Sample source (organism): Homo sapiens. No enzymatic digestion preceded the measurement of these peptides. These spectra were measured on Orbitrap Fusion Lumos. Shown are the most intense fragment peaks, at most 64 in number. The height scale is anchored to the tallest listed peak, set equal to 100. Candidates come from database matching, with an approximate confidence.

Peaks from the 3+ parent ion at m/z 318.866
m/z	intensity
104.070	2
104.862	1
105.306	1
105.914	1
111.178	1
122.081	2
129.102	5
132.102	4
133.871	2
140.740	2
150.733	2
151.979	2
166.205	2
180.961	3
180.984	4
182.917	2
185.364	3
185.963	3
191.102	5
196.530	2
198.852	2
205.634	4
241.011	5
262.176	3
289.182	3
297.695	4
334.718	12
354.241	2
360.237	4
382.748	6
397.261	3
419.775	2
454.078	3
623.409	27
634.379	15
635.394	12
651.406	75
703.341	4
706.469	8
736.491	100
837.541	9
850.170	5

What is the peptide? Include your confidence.
RPRIAGITA, 99%

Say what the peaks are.
651.406: b6
623.409: a6
634.379: b6-NH3
382.748: b7++
191.102: y2
205.634: b3++
297.695: b5++
289.182: b5-NH3++
262.176: b4++

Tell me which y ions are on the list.
y2.

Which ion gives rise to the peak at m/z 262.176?
m/z 262.176 is b4++: the first 4 residues (RPRI), charge 2+.

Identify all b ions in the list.
b3, b4, b5, b6 and b7.

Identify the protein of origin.
Conserved oligomeric Golgi complex subunit 2 (COG2, Q14746), residues 197 to 205.